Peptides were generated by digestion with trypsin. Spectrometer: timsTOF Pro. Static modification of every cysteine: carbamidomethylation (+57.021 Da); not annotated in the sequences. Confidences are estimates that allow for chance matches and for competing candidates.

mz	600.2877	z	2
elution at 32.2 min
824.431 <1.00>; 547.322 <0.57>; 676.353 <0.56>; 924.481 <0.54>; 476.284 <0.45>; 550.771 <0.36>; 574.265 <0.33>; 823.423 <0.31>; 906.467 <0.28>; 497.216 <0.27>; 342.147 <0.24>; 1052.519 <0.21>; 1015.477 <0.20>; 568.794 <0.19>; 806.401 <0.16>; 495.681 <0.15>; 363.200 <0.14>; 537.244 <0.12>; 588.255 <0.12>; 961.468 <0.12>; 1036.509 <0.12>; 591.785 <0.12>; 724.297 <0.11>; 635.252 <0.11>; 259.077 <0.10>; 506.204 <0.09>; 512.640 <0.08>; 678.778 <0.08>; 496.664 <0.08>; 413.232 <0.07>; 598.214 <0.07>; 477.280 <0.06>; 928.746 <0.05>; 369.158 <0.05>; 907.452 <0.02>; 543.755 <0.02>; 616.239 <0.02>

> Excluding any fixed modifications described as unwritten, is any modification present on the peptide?
Yes, the peptide has oxidation on M1.

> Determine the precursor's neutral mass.
Evaluating 2 × (m/z − 1.00728) gives 1198.561 Da.

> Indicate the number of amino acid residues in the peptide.
Peptide length = 10 residues.

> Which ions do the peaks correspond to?
547.32 = y5, 676.35 = y6, 924.48 = y8, 476.28 = y4, 823.42 = y7, 906.47 = y8-H2O, 806.40 = y7-NH3, 363.20 = y3, 961.47 = b9-CH4SO, 591.79 = prec-NH3 2+, 724.30 = b6, 635.25 = b5-H2O, 259.08 = b2-NH3, 506.20 = b4-H2O, 907.45 = y8-NH3

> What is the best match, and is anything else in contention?
* M[Oxidation]QTFEAITSR (99%)

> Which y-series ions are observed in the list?
y3, y4, y5, y6, y7 and y8.

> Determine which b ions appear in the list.
b6.

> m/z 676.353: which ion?
The peak at m/z 676.353 comes from y6, that is, the last 6 residues (EAITSR), charge 1+.